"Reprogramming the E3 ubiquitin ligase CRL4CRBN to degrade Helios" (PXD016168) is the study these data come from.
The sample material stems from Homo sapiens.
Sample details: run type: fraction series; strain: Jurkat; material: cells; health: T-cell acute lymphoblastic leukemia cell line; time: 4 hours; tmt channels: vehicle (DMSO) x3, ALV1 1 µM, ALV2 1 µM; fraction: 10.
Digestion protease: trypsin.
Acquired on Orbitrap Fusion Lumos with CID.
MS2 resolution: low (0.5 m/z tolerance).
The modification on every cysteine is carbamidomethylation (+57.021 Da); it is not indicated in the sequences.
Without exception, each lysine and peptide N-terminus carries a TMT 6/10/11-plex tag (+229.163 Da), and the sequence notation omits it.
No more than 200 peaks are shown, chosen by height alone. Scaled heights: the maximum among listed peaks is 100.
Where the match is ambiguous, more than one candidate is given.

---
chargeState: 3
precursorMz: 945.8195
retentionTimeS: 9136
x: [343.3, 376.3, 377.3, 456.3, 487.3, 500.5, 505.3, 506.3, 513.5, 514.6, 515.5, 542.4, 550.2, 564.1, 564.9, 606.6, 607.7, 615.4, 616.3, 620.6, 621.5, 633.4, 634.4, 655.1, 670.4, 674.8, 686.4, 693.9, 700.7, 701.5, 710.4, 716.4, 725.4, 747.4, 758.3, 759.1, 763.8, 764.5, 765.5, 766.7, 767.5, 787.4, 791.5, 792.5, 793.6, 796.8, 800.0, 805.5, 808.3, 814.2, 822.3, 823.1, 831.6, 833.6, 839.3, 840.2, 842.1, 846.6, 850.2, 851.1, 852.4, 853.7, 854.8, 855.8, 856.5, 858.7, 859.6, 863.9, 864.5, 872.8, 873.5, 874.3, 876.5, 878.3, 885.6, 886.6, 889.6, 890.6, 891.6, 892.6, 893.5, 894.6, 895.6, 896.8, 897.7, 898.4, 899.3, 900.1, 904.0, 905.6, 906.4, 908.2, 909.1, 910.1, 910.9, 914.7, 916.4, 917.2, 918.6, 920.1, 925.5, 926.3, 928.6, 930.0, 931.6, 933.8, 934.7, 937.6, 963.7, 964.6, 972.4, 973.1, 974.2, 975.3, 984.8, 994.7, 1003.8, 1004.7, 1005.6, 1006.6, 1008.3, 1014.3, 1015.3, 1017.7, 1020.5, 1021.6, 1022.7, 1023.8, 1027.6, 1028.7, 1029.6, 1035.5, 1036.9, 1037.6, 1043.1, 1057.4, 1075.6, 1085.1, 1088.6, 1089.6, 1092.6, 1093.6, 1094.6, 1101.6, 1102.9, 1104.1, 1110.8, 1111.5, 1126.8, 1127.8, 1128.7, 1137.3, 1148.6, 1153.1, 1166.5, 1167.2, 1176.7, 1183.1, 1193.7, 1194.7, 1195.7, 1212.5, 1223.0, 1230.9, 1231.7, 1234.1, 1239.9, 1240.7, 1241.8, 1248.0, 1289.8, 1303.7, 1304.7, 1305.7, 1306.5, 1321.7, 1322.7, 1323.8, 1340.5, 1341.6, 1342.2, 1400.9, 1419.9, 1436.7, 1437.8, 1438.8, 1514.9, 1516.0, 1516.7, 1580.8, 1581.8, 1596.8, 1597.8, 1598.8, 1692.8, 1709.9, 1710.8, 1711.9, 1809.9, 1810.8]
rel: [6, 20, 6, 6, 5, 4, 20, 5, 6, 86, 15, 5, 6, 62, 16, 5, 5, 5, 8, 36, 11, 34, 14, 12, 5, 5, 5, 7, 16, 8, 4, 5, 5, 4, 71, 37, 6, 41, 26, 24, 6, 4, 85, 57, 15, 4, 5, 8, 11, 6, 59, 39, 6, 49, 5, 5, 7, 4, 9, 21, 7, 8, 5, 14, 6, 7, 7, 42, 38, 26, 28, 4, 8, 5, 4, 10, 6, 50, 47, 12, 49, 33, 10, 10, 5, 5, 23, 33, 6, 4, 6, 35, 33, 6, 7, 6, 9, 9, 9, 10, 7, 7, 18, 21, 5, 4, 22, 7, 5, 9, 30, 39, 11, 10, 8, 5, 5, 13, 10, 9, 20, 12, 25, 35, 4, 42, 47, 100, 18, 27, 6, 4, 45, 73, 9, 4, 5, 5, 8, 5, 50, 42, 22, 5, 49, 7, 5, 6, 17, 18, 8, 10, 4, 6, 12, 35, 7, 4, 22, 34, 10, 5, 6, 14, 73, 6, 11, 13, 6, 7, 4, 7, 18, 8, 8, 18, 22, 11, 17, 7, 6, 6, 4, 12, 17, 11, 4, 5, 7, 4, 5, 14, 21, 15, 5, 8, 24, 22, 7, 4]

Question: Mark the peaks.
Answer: y1 +K = 376.3, y2 +E = 505.3, y3 +Q = 633.4, y4 +M = 764.5, y5 +E = 893.5, y6 +Q = 1021.6, y7 +A = 1092.6, y8 +T = 1193.7, y9 +Q = 1321.7, y10 +D = 1436.7, y11 +C = 1596.8, y12 +L = 1709.9, y12^2 = 855.8, b1 +L = 343.3, b2 +L = 456.3, b3 +G = 513.5, b5 +YD = 791.5, b6 +V = 890.6, b7 +H = 1027.6, b7^2 = 514.6, b8 +V = 1126.8, b8^2 = 564.1, b9 +L = 1239.9, b9^2 = 620.6, b10^2 +C = 700.7, b11 +D = 1514.9, b11^2 = 758.3, b12^2 +Q = 822.3, b13^2 +T = 872.8, b14^2 +A = 908.2, b15^2 +Q = 972.4, b16^2 +E = 1036.9, b19^2 +MQE = 1230.9, y3-H2O = 615.4, y4-NH3 = 747.4, y5-NH3 = 876.5, y7-NH3 = 1075.6, y8-NH3 = 1176.7, y9-H2O = 1303.7, y9-NH3 = 1304.7, y14-H2O^2 = 964.6, b14-H2O^2 = 899.3, y1 iso1 = 377.3, y2 iso1 = 506.3, y3 iso1 = 634.4, y4 iso1 = 765.5, y5 iso1 = 894.6, y7 iso1 = 1093.6, y9-NH3 iso1 = 1305.7, b11 iso1 = 1516.0

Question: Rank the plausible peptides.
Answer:
#1 LLGYDVHVLCDQTAQEMQEK, 0.99

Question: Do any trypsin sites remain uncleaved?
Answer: No missed cleavages.

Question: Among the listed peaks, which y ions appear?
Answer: y1, y2, y3, y4, y5, y6, y7, y8, y9, y10, y11 and y12.

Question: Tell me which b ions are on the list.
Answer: b1, b2, b3, b5, b6, b7, b8, b9, b10, b11, b12, b13, b14, b15, b16 and b19.